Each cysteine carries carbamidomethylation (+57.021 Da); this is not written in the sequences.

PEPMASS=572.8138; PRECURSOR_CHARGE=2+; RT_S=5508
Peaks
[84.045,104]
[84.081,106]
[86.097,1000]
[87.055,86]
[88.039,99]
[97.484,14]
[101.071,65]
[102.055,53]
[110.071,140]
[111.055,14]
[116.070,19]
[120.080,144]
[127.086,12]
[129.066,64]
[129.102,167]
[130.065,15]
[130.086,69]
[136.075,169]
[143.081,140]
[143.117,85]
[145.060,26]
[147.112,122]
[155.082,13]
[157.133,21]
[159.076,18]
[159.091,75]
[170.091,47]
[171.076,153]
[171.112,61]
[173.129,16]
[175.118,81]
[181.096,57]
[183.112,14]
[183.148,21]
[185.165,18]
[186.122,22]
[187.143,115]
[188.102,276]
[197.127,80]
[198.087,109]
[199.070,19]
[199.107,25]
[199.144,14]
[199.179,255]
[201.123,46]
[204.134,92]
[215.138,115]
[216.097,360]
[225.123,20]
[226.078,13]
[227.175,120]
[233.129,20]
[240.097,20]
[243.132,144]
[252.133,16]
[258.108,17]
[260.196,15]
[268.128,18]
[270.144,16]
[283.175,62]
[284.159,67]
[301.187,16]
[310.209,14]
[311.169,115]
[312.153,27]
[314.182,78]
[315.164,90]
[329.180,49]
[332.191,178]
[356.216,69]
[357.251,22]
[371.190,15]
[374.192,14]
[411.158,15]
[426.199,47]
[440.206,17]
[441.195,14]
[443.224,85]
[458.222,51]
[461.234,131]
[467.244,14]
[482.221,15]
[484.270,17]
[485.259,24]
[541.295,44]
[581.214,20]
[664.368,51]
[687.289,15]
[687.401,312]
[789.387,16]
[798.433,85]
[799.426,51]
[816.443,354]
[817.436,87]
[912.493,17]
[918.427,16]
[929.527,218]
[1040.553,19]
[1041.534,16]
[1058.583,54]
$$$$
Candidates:
- NTLEILEQGK: confident, 99%
PTMs: none
Formula: C49H85N13O18
Precursor error: -0.4 ppm
Matched intensity: 69%
Bond coverage: 7 of 9
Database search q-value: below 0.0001
Protein: Thiosulfate sulfurtransferase/rhodanese-like domain-containing protein 3 (Tstd3, Q9D0B5)
Location: 63-72
Observed mass: 1143.613 Da
Fragment assignments:
- 86.097: L/I immonium
- 216.097: b2
- 816.443: y7
- 687.401: y6
- 188.102: a2
- 199.179: int IL-CO
- 929.527: y8
- 332.191: y3
- 129.102: y1-H2O
- 243.132: int LE
- 461.234: y4
- 147.112: y1
- 227.175: int IL
- 311.169: b3-H2O
- 215.138: int TL
- 187.143: int TL-CO
- 198.087: b2-H2O
- 84.081: K-NH3 immonium
- 84.045: E-H2O immonium
- 204.134: y2
- 315.164: y3-NH3
- 87.055: a1
- 798.433: y7-H2O
- 443.224: y4-H2O
- 197.127: int TL-H2O
- 314.182: y3-H2O
- 356.216: int LEI
- 130.086: y1-NH3
- 101.071: Q immonium
- 102.055: E immonium
- 458.222: b4
- 329.180: b3
- 312.153: b3-NH3
- 485.259: int EILE
- 186.122: y2-H2O
- 225.123: int LE-H2O
- 240.097: int EQ-H2O
- 199.070: b2-NH3
- 258.108: int EQ
- 912.493: y8-NH3
- 301.187: a3
- 371.190: int LEQ
- 441.195: b4-NH3

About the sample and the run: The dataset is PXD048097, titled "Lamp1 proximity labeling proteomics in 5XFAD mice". The material is from Mus musculus. The protease here was trypsin. The fragmentation method was HCD, and the measurements were made on Q Exactive.